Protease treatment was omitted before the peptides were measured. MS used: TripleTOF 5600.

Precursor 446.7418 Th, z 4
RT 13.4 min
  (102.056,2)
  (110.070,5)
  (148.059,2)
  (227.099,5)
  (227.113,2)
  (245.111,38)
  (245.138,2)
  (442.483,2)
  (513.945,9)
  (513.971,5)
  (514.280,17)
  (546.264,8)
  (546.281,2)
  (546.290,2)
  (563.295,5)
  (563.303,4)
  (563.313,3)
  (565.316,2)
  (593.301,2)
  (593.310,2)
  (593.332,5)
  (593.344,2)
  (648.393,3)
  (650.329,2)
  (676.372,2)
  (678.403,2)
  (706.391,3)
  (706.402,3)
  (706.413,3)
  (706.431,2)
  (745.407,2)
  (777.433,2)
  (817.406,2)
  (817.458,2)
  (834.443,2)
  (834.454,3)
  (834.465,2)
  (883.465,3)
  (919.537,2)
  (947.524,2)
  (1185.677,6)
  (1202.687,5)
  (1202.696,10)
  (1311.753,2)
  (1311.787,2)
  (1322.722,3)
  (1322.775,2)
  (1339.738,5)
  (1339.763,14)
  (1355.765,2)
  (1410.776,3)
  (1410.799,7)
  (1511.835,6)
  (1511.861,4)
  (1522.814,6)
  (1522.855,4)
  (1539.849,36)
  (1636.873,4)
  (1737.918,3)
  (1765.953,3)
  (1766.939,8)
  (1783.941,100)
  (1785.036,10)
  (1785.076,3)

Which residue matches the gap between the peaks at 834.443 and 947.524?
The gap comes to 113.081. The residue that fits is leucine or isoleucine (L/I), residue mass 113.084.

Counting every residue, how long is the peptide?
Residues: 15.

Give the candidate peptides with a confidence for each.
  KRYDLSALVRHAEPE - very high

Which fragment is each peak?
{"102.056": "immonium E", "110.070": "immonium H", "148.059": "y1", "227.099": "y2-H2O", "245.111": "y2", "442.483": "prec-NH3^4+", "513.945": "b13^3+", "514.280": "b13^3+ isotope", "546.264": "b4-NH3", "546.281": "y10-NH3^2+", "546.290": "b14^3+", "563.295": "b4", "593.344": "b10-NH3^2+", "676.372": "b5", "745.407": "b6-H2O", "817.406": "b7-NH3", "834.443": "b7", "919.537": "a8", "947.524": "b8", "1185.677": "b10-NH3", "1202.696": "b10", "1311.753": "a11", "1322.722": "b11-NH3", "1339.763": "b11", "1410.799": "b12", "1511.835": "a13", "1522.814": "b13-NH3", "1539.849": "b13", "1636.873": "b14", "1783.941": "prec"}

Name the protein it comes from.
Cation-independent mannose-6-phosphate receptor (IGF2R, P11717), residues 482 to 496.